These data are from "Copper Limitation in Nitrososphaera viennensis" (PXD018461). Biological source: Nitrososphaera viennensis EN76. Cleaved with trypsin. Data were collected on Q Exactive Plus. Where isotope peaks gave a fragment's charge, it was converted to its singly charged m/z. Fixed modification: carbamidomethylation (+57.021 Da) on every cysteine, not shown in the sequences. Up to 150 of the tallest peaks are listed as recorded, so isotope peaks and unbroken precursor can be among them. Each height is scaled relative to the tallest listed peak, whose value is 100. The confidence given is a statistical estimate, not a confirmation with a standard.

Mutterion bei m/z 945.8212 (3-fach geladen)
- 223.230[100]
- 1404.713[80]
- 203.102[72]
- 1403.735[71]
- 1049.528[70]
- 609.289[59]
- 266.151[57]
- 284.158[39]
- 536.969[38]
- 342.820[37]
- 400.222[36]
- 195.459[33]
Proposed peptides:
1) TTMSDSLLAASGIIAPSVAGQALALDSM[Oxidation]K 0.60
2) none of these 0.40
Measured neutral mass: 2834.442 Da
Assignments: b2 203.102; y5 609.289; y10 1049.528; y14 1403.735